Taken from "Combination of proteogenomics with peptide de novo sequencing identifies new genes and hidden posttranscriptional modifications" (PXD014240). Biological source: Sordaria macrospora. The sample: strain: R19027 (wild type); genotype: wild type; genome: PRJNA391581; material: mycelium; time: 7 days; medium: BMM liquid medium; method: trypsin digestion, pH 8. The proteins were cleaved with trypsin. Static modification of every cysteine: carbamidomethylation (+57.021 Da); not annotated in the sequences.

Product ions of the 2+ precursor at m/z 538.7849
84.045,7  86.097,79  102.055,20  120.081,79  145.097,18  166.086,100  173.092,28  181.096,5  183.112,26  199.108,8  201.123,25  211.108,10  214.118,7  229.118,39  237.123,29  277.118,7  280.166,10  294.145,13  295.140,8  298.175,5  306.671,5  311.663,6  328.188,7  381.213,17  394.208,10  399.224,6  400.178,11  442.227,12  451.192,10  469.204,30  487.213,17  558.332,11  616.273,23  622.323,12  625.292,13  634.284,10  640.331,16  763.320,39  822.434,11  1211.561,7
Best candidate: VEVNPTVTAF [99%]
Modified residues: none | Formula: C49H77N11O16 | Calculated monoisotopic mass: 1075.5550 Da | Precursor mass error: +0.3 ppm | Matched intensity: 57% | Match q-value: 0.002 | Observed mass: 1075.555 Da | Specificity: one end was not made by the enzyme | Residues whose order the peaks leave open: V1-E2, P5-T6, V7-T8
Peak annotations:
84.045,imm E-H2O
102.055,imm E
120.081,imm F
145.097,int TA-CO
166.086,y(1)
173.092,int TA
181.096,int PT-H2O
199.108,int PT
201.123,a(2)
211.108,b(2)-H2O
214.118,int VN
229.118,b(2)
237.123,y(2)
280.166,int PTV-H2O
298.175,int PTV
328.188,b(3)
399.224,int PTVT
442.227,b(4)
622.323,b(6)-H2O
640.331,b(6)
822.434,b(8)-H2O